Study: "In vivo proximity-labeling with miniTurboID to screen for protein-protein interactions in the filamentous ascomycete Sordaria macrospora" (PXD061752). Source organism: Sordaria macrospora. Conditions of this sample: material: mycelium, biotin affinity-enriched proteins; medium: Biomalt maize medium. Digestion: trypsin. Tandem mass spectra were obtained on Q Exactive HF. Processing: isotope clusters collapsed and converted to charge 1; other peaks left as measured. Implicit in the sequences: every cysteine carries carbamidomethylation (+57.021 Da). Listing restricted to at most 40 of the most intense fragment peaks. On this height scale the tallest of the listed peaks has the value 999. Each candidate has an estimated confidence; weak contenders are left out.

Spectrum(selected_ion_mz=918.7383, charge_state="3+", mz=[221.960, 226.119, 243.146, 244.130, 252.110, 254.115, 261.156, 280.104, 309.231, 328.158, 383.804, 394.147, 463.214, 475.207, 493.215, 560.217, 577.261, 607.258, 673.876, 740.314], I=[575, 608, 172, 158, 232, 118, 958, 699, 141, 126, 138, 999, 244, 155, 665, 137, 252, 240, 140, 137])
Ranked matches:
1) [Formyl]-HNNVNVNKPSSYESSNNTYNSDNK: 0.40
2) another sequence or form: 0.60
Peak annotations: b3+ 394.147, y2+ 261.156, b2+ 280.104, b4+ 493.215, y5+ 577.261, y4+ 463.214, b5+ 607.258, a2+ 252.110, y2-H2O+ 243.146, y2-NH3+ 244.130, b4-H2O+ 475.207